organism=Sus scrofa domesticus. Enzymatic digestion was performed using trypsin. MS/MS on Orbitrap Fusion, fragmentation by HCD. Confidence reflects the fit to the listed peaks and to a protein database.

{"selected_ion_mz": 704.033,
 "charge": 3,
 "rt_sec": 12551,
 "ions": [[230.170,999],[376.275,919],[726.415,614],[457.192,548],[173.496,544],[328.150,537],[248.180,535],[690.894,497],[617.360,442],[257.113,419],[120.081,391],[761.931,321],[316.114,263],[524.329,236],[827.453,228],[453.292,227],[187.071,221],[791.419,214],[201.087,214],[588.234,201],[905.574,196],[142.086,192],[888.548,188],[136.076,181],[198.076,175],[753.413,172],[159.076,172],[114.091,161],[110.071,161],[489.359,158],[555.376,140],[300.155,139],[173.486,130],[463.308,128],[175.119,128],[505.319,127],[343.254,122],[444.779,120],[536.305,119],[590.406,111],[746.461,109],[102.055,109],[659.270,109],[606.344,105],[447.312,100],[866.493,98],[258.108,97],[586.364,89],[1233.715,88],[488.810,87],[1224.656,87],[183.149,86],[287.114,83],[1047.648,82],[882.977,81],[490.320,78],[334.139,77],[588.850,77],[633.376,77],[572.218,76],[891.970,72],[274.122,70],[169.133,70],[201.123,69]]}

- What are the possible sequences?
  (ac)-VDAEMAAFGEAAPYLRK(tmt), confident, 98%

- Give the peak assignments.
  102.055 immonium E | 114.091 a(1) | 120.081 immonium F | 136.076 immonium Y | 142.086 b(1) | 159.076 int. DA-CO | 187.071 int. DA | 201.087 int. AE | 230.170 cleaved tag | 257.113 b(2) | 258.108 int. GEA | 274.122 int. MAA | 300.155 a(3) | 316.114 int. DAE | 328.150 b(3) | 334.139 int. FGE | 376.275 y(1) | 444.779 y(5)-NH3 2+ | 453.292 y(5) 2+ | 457.192 b(4) | 488.810 y(6) 2+ | 524.329 y(7) 2+ | 588.234 b(5) | 588.850 y(8) 2+ | 617.360 y(9) 2+ | 659.270 b(6) | 690.894 y(10) 2+ | 726.415 y(11) 2+ | 753.413 y(12)-NH3 2+ | 761.931 y(12) 2+ | 827.453 y(13) 2+ | 888.548 y(5)-NH3 | 891.970 y(14) 2+ | 905.574 y(5) | 1047.648 y(7) | 1233.715 y(9)

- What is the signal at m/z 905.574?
  The m/z 905.574 peak is y(5), meaning the last 5 residues (PYLRK), charge 1+.